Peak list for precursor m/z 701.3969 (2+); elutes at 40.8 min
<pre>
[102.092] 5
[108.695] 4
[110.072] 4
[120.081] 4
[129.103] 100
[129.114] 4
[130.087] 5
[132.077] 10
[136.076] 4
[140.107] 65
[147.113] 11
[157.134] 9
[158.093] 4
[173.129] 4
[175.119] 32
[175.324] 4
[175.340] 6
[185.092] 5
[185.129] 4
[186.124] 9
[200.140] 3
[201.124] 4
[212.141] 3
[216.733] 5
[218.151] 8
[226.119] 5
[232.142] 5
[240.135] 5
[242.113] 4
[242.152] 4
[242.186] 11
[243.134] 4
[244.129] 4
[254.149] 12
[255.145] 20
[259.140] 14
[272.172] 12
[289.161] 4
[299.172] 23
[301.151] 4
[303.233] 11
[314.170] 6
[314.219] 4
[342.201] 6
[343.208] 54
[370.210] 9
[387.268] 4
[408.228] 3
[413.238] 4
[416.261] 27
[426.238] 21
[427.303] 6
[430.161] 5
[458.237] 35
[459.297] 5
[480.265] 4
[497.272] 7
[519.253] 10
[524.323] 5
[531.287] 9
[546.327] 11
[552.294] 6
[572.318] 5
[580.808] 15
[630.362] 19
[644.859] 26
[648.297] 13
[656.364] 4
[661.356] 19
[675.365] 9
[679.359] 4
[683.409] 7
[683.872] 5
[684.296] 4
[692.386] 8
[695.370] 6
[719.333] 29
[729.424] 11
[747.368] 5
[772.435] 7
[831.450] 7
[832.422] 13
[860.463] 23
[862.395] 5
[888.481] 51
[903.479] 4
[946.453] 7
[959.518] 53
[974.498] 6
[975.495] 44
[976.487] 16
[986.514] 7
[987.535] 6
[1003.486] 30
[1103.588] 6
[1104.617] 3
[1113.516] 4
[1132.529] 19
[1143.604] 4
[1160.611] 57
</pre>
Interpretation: LKGKDMVVDIQR, almost certain, 99%
Mods: none
Error: -1.2 ppm
Cleavages seen: 10 of 11
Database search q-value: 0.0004
Source protein: Nuclear migration protein nudC (NUDC, Q9Y266)
Observed mass: 1400.779 Da
Identified fragments: 129.114 -> imm R | 158.093 -> y1-NH3 | 175.119 -> y1 | 242.186 -> b2 | 301.151 -> internal GKD | 314.170 -> internal VVD | 314.219 -> internal KGK | 416.261 -> y3 | 427.303 -> b4 | 524.323 -> b5-H2O | 531.287 -> y4 | 552.294 -> y9^2+ | 580.808 -> y10^2+ | 630.362 -> y5 | 644.859 -> y11^2+ | 692.386 -> p-H2O^2+ | 729.424 -> y6 | 772.435 -> b7 | 860.463 -> y7 | 975.495 -> y8 | 1103.588 -> y9 | 1160.611 -> y10

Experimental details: The sample is from Homo sapiens. Experimental condition: strain: U2OS; material: cells (histone gel bands from total extract). The digest was prepared with trypsin. Spectra were recorded on Q Exactive HF using HCD fragmentation.